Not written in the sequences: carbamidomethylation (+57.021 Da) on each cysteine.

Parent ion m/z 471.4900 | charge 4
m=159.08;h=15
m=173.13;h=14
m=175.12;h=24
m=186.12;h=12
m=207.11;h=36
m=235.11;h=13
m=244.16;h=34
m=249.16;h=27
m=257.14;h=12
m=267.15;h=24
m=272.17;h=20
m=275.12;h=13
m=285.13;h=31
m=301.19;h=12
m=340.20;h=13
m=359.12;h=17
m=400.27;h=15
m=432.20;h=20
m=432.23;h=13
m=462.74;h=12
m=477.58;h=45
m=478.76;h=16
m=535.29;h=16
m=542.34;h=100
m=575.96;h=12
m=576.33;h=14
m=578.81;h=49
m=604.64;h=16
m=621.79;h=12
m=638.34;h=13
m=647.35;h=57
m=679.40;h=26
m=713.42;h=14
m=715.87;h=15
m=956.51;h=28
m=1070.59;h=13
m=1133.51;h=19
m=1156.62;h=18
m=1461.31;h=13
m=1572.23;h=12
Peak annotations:
175.12	y1+
272.17	y2+
400.27	y3+
542.34	y5+
679.40	y6+
340.20	y6++
956.51	y9+
478.76	y9++
535.29	y10++
1156.62	y11+
578.81	y11++
647.35	y12++
715.87	y13++
477.58	y13+++
604.64	y16+++
159.08	b2+
638.34	y12-H2O++
207.11	internal-SF-CO
235.11	internal-SF
257.14	internal-FH-CO
275.12	internal-HH
285.13	internal-FH
432.20	internal-FFH
Candidate: ASFFHHSIGGYHAAKPR
Estimated confidence: 99%
Modifications: none
Chemical formula: C87H123N27O21
Error: -4.1 ppm
Matched intensity: 69%
Bonds covered: 12 of 16
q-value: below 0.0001
Observed mass: 1881.931 Da
Order taken from the database: G9-Y11

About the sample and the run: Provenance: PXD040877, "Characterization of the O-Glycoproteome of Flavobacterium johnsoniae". Origin (species): Flavobacterium johnsoniae UW101. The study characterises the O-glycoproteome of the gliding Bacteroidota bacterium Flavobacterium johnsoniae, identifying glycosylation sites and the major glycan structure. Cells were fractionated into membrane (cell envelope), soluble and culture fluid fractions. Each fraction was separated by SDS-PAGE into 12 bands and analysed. Sample details: strain: UW101; extract: SDS-PAGE gel bands, trypsin digest. The sample was digested using trypsin. Instrument of acquisition: Orbitrap Fusion Lumos.